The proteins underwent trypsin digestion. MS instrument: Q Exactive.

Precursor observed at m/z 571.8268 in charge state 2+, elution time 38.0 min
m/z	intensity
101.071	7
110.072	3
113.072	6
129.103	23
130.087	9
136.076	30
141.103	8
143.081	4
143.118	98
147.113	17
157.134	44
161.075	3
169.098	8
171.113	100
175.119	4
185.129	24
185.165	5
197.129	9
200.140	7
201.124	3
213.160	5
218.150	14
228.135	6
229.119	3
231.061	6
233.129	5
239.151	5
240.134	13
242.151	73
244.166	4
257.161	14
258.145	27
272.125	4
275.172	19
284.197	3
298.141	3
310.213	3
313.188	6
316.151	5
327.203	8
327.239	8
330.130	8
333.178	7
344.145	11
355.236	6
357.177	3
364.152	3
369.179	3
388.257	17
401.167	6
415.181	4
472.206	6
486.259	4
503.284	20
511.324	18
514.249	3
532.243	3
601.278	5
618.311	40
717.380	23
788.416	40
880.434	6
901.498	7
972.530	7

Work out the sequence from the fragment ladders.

The precursor ion (m/z 571.8268, charge 2+) has a neutral mass of 1141.639 Da.

y series from the C-terminal end, starting value H2O + H+ (19.018):
y1 147.113: +128.095 = K
y2 275.172: +128.059 = Q
y3 388.257: +113.085 = L/I
y4 503.284: +115.027 = D
y5 618.311: +115.027 = D
y6 717.380: +99.069 = V
y7 788.416: +71.036 = A
y8 901.498: +113.082 = L/I
y9 972.530: +71.032 = A
Subtracting the last y ion from MH+: 170.12 = perhaps A + V, or G + L/I (order unknown)

Reading the b ions from the N-terminus, with a proton (1.007) as the start:
b2 171.113: +170.106 = perhaps A + V, or G + L/I (order unknown)
b3 242.151: +71.038 = A
b4 355.236: +113.085 = L/I

These singly charged ions give only part of the sequence: [170.106 Da]ALAVDDLQK. L = Leu or Ile.

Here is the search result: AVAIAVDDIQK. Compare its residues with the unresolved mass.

- AV: calculated 170.106, observed 170.106
Calculated mass 1141.634 Da; observed 1141.639 Da.

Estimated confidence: confident, 99%
Fragment ions: 147.113 y1 +K, 275.172 y2 +Q, 388.257 y3 +I, 503.284 y4 +D, 618.311 y5 +D, 717.380 y6 +V, 788.416 y7 +A, 901.498 y8 +I, 972.530 y9 +A, 171.113 b2 +AV, 242.151 b3 +A, 355.236 b4 +I, 129.103 y1-H2O, 130.087 y1-NH3, 257.161 y2-H2O, 258.145 y2-NH3, 486.259 y4-NH3, 601.278 y5-NH3, 143.118 a2, 327.239 a4, 157.134 internal AI-CO, 185.129 internal AI, 201.124 internal DI-CO, 229.119 internal DI, 231.061 internal DD, 284.197 internal VAI, 330.130 internal VDD, 344.145 internal DDI, 357.177 internal DIQ, 401.167 internal AVDD, 472.206 internal DDIQ, 101.071 imm(Q)